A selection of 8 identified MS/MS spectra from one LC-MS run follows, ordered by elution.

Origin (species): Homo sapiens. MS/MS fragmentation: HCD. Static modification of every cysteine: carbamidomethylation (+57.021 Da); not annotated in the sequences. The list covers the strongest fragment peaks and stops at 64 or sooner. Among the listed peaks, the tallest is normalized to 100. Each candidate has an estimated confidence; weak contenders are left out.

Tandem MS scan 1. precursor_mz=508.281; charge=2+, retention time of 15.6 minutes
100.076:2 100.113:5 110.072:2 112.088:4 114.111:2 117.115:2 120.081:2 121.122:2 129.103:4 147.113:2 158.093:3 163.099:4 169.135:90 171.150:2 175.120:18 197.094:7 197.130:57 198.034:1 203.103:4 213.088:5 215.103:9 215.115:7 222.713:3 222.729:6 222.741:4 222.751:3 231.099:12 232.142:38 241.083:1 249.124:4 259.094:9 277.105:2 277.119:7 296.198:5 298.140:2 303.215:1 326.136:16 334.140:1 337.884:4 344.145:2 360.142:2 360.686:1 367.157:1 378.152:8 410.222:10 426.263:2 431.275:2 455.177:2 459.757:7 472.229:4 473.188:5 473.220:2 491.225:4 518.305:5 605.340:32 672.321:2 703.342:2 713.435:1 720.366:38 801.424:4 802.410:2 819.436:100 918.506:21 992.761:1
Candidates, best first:
1. PVVDSSQKR - 0.99
Chemical formula: C42H74N14O15 | Taxon: Homo sapiens | Neutral mass: 1014.547 Da
Peak identities: 175.120 y1; 303.215 y2; 431.275 y3; 518.305 y4; 605.340 y5; 720.366 y6; 360.686 y6^2; 819.436 y7; 410.222 y7^2; 918.506 y8; 459.757 y8^2; 197.130 b2; 296.198 b3; 158.093 y1-NH3; 703.342 y6-NH3; 801.424 y7-H2O; 802.410 y7-NH3; 169.135 a2; 215.103 int VD; 112.088 immonium R-NH3

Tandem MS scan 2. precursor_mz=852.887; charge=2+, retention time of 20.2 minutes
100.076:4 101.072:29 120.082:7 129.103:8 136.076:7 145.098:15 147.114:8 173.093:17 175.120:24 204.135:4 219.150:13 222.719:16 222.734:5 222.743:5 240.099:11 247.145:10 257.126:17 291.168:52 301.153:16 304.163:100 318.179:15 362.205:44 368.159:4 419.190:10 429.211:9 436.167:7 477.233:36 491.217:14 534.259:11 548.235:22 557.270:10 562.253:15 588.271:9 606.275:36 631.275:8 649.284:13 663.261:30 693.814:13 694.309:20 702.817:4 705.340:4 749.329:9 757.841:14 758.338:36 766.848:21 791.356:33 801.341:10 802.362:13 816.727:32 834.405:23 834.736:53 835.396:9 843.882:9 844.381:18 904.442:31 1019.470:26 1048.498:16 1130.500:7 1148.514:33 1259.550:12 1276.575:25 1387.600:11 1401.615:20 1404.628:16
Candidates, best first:
1. TAQQQEDIKDEDER - 0.99
Chemical formula: C67H109N21O31 | Taxon: Homo sapiens | Neutral mass: 1703.759 Da
Peak identities: 175.120 y1; 304.163 y2; 419.190 y3; 548.235 y4; 663.261 y5; 791.356 y6; 904.442 y7; 1019.470 y8; 1148.514 y9; 1276.575 y10; 1404.628 y11; 702.817 y11^2; 766.848 y12^2; 802.362 y13^2; 173.093 b2; 301.153 b3; 429.211 b4; 557.270 b5; 801.341 b7; 1401.615 b12; 1130.500 y9-H2O; 1259.550 y10-NH3; 1387.600 y11-NH3; 693.814 y11-H2O^2; 694.309 y11-NH3^2; 757.841 y12-H2O^2; 758.338 y12-NH3^2; 145.098 a2; 843.882 parent-H2O^2; 844.381 parent-NH3^2; 257.126 int QQ; 101.072 immonium Q

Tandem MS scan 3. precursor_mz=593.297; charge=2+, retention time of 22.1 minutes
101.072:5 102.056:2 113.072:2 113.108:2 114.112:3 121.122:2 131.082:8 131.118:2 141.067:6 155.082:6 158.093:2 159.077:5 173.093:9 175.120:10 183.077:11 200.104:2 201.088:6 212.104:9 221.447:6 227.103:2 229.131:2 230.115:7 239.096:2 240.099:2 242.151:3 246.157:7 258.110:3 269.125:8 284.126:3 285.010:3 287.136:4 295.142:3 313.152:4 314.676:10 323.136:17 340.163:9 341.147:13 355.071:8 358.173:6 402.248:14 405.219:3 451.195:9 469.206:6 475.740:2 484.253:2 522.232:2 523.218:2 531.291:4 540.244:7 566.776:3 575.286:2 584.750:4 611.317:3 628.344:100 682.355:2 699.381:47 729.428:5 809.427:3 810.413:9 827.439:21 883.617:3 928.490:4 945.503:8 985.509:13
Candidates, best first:
1. EAGTQAPEGVAR - 0.99
Chemical formula: C48H80N16O19 | Taxon: Homo sapiens | Neutral mass: 1184.579 Da
Peak identities: 175.120 y1; 246.157 y2; 402.248 y4; 531.291 y5; 628.344 y6; 314.676 y6^2; 699.381 y7; 827.439 y8; 928.490 y9; 985.509 y10; 201.088 b2; 258.110 b3; 158.093 y1-NH3; 229.131 y2-NH3; 611.317 y6-NH3; 682.355 y7-NH3; 809.427 y8-H2O; 810.413 y8-NH3; 405.219 y8-H2O^2; 484.253 y10-H2O^2; 183.077 b2-H2O; 240.099 b3-H2O; 341.147 b4-H2O; 469.206 b5-H2O; 540.244 b6-H2O; 102.056 a1; 173.093 a2; 230.115 a3; 131.082 int GT-CO; 141.067 int GT-H2O; 159.077 int GT; 200.104 int QA; 227.103 int PE; 269.125 int GTQ-H2O; 284.126 int PEG; 287.136 int GTQ; 358.173 int AGTQ; 101.072 immonium Q

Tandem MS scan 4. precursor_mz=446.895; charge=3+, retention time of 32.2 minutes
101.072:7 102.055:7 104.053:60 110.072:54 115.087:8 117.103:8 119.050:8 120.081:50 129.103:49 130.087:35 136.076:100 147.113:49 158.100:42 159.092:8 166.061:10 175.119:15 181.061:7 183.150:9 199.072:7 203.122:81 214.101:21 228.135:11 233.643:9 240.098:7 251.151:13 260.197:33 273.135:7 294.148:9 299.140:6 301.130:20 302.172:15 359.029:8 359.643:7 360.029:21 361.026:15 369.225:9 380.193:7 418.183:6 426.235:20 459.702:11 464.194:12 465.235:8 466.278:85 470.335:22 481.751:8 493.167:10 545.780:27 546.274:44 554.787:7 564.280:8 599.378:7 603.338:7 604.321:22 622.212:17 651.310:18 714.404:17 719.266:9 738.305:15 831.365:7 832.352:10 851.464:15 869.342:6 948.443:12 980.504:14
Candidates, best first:
1. MVQEHDEPILK - 0.99
Chemical formula: C58H95N15O19S | Taxon: Homo sapiens | Neutral mass: 1337.663 Da
Peak identities: 147.113 y1; 260.197 y2; 470.335 y4; 599.378 y5; 714.404 y6; 851.464 y7; 426.235 y7^2; 980.504 y8; 554.787 y9^2; 604.321 y10^2; 869.342 b7; 129.103 y1-H2O; 130.087 y1-NH3; 481.751 y8-H2O^2; 545.780 y9-H2O^2; 546.274 y9-NH3^2; 203.122 a2; 228.135 int VQ; 101.072 immonium Q; 102.055 immonium E; 104.053 immonium M; 110.072 immonium H

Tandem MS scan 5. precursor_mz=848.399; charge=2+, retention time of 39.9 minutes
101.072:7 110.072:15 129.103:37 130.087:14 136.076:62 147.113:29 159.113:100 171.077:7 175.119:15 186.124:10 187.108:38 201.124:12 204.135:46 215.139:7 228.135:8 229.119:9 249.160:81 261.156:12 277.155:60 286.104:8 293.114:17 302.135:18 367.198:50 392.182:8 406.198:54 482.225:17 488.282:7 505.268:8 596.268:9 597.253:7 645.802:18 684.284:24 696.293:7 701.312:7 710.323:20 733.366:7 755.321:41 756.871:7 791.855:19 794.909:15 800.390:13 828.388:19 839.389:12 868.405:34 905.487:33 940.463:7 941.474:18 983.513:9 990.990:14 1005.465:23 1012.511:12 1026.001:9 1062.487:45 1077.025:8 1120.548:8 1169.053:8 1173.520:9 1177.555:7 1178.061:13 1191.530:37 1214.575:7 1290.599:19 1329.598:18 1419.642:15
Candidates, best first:
1. LYEVEGHLASDDYGK - 0.99
Chemical formula: C75H110N18O27 | Taxon: Homo sapiens | Neutral mass: 1694.783 Da
Peak identities: 147.113 y1; 204.135 y2; 367.198 y3; 482.225 y4; 597.253 y5; 684.284 y6; 755.321 y7; 868.405 y8; 1005.465 y9; 1062.487 y10; 1191.530 y11; 596.268 y11^2; 1290.599 y12; 645.802 y12^2; 1419.642 y13; 710.323 y13^2; 791.855 y14^2; 277.155 b2; 406.198 b3; 505.268 b4; 828.388 b7; 941.474 b8; 1012.511 b9; 1214.575 b11; 1329.598 b12; 129.103 y1-H2O; 130.087 y1-NH3; 186.124 y2-H2O; 187.108 y2-NH3; 1173.520 y11-H2O; 249.160 a2; 800.390 a7; 839.389 parent-H2O^2; 201.124 int EV-CO; 229.119 int EV; 293.114 int YE; 392.182 int YEV; 110.072 immonium H; 136.076 immonium Y

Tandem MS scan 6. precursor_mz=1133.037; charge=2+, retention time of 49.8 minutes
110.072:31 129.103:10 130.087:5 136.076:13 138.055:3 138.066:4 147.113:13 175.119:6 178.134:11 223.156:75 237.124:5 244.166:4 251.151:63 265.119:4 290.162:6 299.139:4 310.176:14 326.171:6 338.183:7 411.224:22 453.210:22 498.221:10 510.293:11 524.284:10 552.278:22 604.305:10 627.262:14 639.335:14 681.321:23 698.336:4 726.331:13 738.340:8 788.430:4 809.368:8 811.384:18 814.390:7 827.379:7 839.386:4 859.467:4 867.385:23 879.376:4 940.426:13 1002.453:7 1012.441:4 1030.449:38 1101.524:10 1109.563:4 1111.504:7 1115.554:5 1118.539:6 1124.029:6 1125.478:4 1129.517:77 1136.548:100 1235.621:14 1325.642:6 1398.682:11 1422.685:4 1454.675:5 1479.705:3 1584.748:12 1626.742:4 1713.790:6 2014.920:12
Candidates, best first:
1. HISDVEGEYVPVEGDEVTYK - 0.99
Chemical formula: C100H149N23O37 | Taxon: Homo sapiens | Neutral mass: 2264.059 Da
Peak identities: 147.113 y1; 310.176 y2; 411.224 y3; 510.293 y4; 639.335 y5; 811.384 y7; 940.426 y8; 1136.548 y10; 1235.621 y11; 1398.682 y12; 1584.748 y14; 1713.790 y15; 2014.920 y18; 251.151 b2; 338.183 b3; 453.210 b4; 552.278 b5; 681.321 b6; 738.340 b7; 867.385 b8; 1030.449 b9; 1129.517 b10; 1325.642 b12; 1454.675 b13; 1626.742 b15; 129.103 y1-H2O; 130.087 y1-NH3; 1118.539 y10-H2O; 1012.441 b9-H2O; 1111.504 b10-H2O; 223.156 a2; 524.284 a5; 839.386 a8; 1002.453 a9; 1101.524 a10; 1124.029 parent-H2O^2; 237.124 int TY-CO; 265.119 int TY; 326.171 int PVE; 498.221 int PVEGD; 627.262 int PVEGDE; 110.072 immonium H; 136.076 immonium Y
Further peaks fit a co-eluting peptide: YYQESNGPTDSYAAISQVDR (2+, m/z 1132.51): 175.119 y1; 604.305 y5; 788.430 y7; 859.467 y8; 1109.563 y10; 1422.685 y13; 1479.705 y14

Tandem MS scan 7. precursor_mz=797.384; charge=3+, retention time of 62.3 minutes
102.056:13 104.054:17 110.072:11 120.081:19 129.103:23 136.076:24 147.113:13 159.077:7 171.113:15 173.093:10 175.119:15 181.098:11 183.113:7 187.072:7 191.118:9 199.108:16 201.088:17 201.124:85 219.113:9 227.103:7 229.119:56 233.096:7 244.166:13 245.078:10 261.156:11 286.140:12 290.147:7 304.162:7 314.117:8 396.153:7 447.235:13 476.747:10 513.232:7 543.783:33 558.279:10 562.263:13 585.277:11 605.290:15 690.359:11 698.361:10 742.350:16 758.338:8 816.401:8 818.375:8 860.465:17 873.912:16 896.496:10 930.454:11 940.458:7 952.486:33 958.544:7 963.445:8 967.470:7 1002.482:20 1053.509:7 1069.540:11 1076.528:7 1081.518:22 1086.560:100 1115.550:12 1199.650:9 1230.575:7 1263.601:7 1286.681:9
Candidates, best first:
1. VEGTGSLDEDTSLPEGLKDWNK - 0.99
Chemical formula: C102H160N26O40 | Taxon: Homo sapiens | Neutral mass: 2389.130 Da
Peak identities: 147.113 y1; 261.156 y2; 447.235 y3; 562.263 y4; 690.359 y5; 860.465 y7; 1086.560 y9; 543.783 y9^2; 1199.650 y10; 1286.681 y11; 816.401 y14^2; 873.912 y15^2; 930.454 y16^2; 1002.482 y18^2; 1081.518 y20^2; 229.119 b2; 286.140 b3; 129.103 y1-H2O; 1069.540 y9-NH3; 513.232 b6-H2O; 963.445 b19-H2O^2; 201.124 a2; 159.077 int GT; 171.113 int GL; 187.072 int EG; 227.103 int PE; 245.078 int DE; 102.056 immonium E
Further peaks fit a co-eluting peptide: PTMADELYNQDYPIHSVEDR (3+, m/z 798.36): 175.119 y1; 199.108 b2; 290.147 y2; 605.290 y5; 742.350 y6; 758.338 b7; 952.486 y8; 1115.550 y9; 1230.575 y10

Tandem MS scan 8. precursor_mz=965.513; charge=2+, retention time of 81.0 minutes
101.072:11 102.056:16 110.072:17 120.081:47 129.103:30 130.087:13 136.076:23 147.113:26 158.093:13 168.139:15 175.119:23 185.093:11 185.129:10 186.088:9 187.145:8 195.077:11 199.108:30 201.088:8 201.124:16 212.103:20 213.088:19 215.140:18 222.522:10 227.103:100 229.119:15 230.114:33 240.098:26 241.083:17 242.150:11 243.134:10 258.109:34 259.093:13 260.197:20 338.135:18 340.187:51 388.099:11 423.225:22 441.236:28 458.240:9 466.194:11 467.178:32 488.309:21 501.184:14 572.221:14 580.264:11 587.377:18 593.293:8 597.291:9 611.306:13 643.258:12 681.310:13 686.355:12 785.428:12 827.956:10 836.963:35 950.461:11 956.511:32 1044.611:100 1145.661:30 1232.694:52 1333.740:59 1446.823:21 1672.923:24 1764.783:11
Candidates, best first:
1. QEPELTSTPNFVVEVIK - 0.99
Chemical formula: C87H140N20O29 | Taxon: Homo sapiens | Neutral mass: 1929.011 Da
Peak identities: 147.113 y1; 260.197 y2; 488.309 y4; 587.377 y5; 1044.611 y9; 1145.661 y10; 1232.694 y11; 1333.740 y12; 1446.823 y13; 1672.923 y15; 836.963 y15^2; 258.109 b2; 597.291 b5; 129.103 y1-H2O; 130.087 y1-NH3; 827.956 y15-H2O^2; 240.098 b2-H2O; 241.083 b2-NH3; 338.135 b3-NH3; 466.194 b4-H2O; 467.178 b4-NH3; 580.264 b5-NH3; 681.310 b6-NH3; 101.072 a1; 230.114 a2; 956.511 parent-H2O^2; 187.145 int LT-CO; 199.108 int TP; 201.124 int VE-CO; 212.103 int PN; 215.140 int LT; 227.103 int EP; 229.119 int VE; 243.134 int EL; 340.187 int PEL; 441.236 int PELT; 458.240 int PNFV; 686.355 int PNFVVE; 102.056 immonium E; 120.081 immonium F